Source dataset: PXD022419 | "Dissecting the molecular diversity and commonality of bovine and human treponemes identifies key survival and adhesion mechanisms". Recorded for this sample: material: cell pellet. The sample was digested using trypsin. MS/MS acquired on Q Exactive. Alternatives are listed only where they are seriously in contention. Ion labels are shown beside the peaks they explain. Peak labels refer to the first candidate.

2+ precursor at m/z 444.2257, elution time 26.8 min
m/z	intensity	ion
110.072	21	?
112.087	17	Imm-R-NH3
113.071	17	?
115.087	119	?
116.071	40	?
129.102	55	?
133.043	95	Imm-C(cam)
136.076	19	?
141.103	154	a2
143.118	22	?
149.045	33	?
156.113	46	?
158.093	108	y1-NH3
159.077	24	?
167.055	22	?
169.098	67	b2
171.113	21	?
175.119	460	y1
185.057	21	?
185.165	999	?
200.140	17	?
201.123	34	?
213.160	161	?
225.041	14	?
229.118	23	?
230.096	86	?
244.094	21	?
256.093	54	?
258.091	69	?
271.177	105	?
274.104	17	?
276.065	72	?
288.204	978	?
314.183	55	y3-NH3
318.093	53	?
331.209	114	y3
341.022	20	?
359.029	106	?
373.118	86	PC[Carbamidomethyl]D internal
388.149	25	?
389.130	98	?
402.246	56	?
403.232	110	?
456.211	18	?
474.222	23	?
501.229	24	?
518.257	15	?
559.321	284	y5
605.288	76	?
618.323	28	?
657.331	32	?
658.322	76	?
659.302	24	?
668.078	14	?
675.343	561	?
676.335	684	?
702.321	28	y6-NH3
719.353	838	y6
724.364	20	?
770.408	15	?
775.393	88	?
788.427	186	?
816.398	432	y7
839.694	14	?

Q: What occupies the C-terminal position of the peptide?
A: Arginine, R.

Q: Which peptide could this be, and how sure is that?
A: APC[Carbamidomethyl]DLGVR, probability 99%
Likely interfering peptide: VLGSENIR (2+, m/z 444.25): b2 (213.160) | y2 (288.204) | y3 (402.246) | y5 (618.323) | y6 (675.343) | y7 (788.427)